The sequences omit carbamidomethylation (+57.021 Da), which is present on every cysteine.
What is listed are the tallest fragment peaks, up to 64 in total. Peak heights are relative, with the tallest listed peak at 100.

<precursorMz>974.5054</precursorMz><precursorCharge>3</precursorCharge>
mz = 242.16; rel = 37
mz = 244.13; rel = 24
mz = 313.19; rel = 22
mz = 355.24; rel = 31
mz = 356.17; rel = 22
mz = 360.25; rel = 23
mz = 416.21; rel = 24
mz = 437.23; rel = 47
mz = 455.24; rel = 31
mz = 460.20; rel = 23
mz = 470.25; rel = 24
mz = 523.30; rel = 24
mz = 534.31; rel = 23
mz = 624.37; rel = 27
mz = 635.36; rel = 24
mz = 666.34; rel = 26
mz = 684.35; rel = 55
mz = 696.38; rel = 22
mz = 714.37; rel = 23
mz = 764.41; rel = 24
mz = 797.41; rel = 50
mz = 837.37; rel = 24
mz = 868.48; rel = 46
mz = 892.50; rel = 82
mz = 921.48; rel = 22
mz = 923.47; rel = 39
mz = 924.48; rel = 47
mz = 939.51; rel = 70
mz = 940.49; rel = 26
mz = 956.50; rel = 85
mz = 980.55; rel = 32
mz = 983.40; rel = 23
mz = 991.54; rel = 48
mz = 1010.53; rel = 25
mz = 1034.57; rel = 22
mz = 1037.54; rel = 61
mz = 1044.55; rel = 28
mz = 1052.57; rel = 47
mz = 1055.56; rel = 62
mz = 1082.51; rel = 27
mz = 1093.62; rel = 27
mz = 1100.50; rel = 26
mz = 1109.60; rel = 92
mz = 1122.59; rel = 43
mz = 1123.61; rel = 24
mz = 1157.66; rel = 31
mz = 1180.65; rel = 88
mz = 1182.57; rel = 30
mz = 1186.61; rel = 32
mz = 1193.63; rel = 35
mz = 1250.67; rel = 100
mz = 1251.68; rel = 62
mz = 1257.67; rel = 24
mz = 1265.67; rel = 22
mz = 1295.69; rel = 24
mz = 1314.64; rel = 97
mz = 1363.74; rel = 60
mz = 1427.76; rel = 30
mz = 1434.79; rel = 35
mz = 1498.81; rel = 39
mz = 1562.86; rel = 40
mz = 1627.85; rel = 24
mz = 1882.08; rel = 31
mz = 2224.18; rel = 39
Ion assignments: 244.13 = b_3+ | 360.25 = y_3+ | 437.23 = b_6-H2O+ | 455.24 = b_6+ | 523.30 = y_4+ | 624.37 = y_5+ | 714.37 = y_13++ | 868.48 = b_22++ | 939.51 = y_8-NH3+ | 940.49 = y_8-NH3+ 13C | 956.50 = y_8+ | 983.40 = b_24++ | 1037.54 = y_9-H2O+ | 1055.56 = y_9+ | 1093.62 = b_14-H2O+ | 1182.57 = b_15+ | 1186.61 = y_10+ | 1257.67 = y_11+ | 1295.69 = b_16+ | 1314.64 = y_12+ | 1427.76 = y_13+ | 1498.81 = y_14+ | 1882.08 = y_19+ | 2224.18 = y_23+
Rank 1: TAAPGGGSVSAAIAALGAALGAMVGQM[Oxidation]TYGKR 0.98
Modifications: oxidation on M27 | Calculated mass: 2920.4899 Da | Explained intensity: 38% | From protein: Formimidoyltransferase-cyclodeaminase (FTCD, A0A671YZ77) | Residues: 350-381

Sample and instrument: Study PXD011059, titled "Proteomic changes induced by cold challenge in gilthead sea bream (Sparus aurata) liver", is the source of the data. The sample was sourced from Sparus aurata. The sample: material: liver (pool of three fish); time: t0 (start, 18 °C); medium: experimental feed formulation; setting: recirculating aquaculture system tanks; extract: urea/thiourea/CHAPS protein extract, filter-aided tryptic digest. Proteolysis was carried out with trypsin. Recorded on Q-Tof Ultima. The fragment scans are low resolution (about ±0.5 m/z).